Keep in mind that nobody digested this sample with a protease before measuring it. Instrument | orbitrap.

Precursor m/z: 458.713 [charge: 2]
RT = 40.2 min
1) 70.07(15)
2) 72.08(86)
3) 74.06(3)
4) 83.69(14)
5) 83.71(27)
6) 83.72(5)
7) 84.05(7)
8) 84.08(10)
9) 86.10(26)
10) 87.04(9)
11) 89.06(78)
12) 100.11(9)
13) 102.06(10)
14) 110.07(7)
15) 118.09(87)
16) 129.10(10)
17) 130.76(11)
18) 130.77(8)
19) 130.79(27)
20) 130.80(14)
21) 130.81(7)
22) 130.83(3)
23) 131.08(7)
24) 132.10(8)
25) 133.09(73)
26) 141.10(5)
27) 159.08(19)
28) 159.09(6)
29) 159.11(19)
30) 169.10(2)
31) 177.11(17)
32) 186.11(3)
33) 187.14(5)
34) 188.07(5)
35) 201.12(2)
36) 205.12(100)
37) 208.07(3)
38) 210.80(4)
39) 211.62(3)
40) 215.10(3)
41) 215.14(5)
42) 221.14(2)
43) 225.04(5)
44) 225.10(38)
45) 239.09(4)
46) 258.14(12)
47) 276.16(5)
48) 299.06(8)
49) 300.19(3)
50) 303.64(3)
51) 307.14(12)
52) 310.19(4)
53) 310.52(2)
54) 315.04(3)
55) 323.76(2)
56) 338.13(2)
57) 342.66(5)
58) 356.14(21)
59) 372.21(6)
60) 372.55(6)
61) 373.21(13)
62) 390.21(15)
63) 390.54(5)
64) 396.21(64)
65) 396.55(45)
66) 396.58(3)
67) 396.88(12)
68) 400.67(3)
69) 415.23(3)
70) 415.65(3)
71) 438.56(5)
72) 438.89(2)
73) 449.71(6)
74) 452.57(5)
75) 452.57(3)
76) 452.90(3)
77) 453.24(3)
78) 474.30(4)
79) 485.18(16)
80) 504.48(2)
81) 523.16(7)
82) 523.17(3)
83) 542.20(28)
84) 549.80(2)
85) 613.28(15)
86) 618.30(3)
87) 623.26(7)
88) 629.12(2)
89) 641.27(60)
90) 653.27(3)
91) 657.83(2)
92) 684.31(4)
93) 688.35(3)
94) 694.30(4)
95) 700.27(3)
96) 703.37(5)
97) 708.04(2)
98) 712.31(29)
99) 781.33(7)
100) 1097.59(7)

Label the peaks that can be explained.
y2 (205.12) | y1 (118.09) | imm V (72.08) | b6 (641.27) | b2 (225.10) | b7 (712.31) | b5 (542.20) | b3 (356.14) | b4 (485.18) | a6 (613.28) | y3-H2O (258.14) | imm E (102.06) | b6-H2O (623.26) | imm H (110.07) | b8-H2O (781.33) | imm E-H2O (84.05) | prec-H2O++ (449.71) | y3 (276.16) | a7 (684.31) | b7-H2O (694.30) | b3-H2O (338.13)

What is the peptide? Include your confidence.
#1 SHMEGVASV	very high

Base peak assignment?
What appears at m/z 205.12 is y2, namely the last 2 residues (SV), charge 1+.

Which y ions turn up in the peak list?
y1, y2 and y3.

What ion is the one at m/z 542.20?
The peak at m/z 542.20 is assigned to b5, which represents the first 5 residues (SHMEG), charge 1+.

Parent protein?
Microtubule-associated protein 1B (MAP1B, P46821), residues 1544 to 1552.